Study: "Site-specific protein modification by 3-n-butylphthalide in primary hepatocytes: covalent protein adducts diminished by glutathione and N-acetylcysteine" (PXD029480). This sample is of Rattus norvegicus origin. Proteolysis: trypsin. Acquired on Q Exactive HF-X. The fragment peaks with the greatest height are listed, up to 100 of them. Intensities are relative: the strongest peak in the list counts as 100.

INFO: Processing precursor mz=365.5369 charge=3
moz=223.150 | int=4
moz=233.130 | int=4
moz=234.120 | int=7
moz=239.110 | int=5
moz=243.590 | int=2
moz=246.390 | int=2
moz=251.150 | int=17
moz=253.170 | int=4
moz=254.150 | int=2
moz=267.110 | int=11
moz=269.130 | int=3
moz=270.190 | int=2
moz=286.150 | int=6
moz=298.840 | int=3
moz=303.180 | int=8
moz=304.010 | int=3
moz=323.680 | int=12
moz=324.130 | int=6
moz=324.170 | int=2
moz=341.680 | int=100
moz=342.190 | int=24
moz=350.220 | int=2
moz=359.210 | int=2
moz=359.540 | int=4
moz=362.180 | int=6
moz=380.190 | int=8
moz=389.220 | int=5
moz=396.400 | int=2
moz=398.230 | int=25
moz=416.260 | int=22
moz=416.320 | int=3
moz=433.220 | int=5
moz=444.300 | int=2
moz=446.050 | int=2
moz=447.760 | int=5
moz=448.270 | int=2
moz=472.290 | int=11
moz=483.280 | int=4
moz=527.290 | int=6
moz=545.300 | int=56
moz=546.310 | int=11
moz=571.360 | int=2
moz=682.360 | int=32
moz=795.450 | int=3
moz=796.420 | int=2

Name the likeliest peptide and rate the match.
* EAVIHEIQR | almost certain

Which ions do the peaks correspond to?
internal-IH at 251.15; internal-HE at 267.11; y2-NH3 at 286.15; y7+++ at 298.84; y2 at 303.18; y5++ at 341.68; internal-VIH at 350.22; prec-H2O+++ at 359.54; internal-IHE-H2O at 362.18; internal-IHE at 380.19; y6-H2O++ at 389.22; y6++ at 398.23; y3 at 416.26; y7++ at 447.76; y8++ at 483.28; y4-H2O at 527.29; y4 at 545.30; y5 at 682.36; y6 at 795.45